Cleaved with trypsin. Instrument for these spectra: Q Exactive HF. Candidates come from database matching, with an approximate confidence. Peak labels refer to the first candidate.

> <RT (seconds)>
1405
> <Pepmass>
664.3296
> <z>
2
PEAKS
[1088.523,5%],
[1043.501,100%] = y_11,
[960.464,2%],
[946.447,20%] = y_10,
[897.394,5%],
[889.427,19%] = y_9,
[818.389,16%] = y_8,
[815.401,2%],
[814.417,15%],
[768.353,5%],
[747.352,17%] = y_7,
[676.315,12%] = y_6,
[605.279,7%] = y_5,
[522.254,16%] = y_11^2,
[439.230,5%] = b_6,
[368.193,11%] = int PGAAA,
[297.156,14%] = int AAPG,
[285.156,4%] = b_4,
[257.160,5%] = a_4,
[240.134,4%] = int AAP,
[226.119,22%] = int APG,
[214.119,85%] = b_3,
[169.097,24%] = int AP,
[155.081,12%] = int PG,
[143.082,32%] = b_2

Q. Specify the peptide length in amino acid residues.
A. 15 amino acid residues.

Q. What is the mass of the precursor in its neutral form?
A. M = (m/z − 1.00728) × 2 = 1326.645 Da.

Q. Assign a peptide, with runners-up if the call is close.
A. AAAAPGAAAAAEEEK
Estimated confidence: 99%

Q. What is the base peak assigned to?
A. For m/z 1043.501, the assignment is y_11: the last 11 residues (PGAAAAAEEEK), charge 1+.